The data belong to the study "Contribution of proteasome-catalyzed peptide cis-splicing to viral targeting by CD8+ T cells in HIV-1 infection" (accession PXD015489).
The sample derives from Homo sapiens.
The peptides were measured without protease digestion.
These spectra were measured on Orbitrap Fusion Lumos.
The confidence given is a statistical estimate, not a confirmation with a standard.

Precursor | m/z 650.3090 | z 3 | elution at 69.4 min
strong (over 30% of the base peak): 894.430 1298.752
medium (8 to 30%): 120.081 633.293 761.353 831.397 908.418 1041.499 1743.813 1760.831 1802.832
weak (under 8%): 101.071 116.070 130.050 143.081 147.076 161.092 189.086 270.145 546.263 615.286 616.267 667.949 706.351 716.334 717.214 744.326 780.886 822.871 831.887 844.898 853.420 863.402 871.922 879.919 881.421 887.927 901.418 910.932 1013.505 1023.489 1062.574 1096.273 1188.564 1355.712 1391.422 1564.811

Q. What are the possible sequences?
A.
  STVFRSTDFFQSRENQ	very strong

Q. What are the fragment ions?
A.
894.430  b8
1760.831  y14
1041.499  b9
761.353  y6
633.293  y5
120.081  immonium F
1802.832  b15
908.418  y7
1743.813  y14-17
744.326  y6-17
1188.564  b10
189.086  b2
161.092  a2
1013.505  a9
616.267  y5-17
822.871  y13-17^2
147.076  y1
844.898  b14^2
1023.489  b9-18
270.145  b3-18
546.263  y4
130.050  y1-17
871.922  y14-18^2
615.286  y5-18
101.071  immonium Q

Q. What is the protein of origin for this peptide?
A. Sortilin-related receptor (SORL1, Q92673), residues 275 to 290.